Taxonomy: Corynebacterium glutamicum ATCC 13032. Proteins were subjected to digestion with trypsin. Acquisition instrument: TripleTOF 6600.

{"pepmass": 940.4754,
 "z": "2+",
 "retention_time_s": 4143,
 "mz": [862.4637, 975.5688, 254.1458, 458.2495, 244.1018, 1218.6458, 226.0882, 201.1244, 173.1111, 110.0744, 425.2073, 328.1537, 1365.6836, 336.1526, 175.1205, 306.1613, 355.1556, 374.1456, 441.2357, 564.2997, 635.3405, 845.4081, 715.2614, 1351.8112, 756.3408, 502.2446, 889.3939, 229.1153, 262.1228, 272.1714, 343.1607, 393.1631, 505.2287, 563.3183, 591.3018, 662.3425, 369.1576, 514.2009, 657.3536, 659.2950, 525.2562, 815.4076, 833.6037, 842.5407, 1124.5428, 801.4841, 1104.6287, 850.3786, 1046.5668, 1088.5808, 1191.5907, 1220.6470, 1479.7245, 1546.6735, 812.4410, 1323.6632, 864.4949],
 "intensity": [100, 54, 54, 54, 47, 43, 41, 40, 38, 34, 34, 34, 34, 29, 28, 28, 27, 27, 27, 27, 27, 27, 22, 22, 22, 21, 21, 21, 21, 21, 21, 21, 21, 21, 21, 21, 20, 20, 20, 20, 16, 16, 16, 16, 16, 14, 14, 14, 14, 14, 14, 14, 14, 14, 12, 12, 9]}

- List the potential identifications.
  ATVENFNELPAHVWPR
Estimated confidence: 99%
Competing matches: -

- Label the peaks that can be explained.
  862.4637 -> y7; 975.5688 -> y8; 254.1458 -> b3-18; 458.2495 -> y3; 1218.6458 -> y10; 1365.6836 -> y11; 175.1205 -> y1; 272.1714 -> y2; 343.1607 -> VEN internal; 591.3018 -> PAHVW internal; 1479.7245 -> y12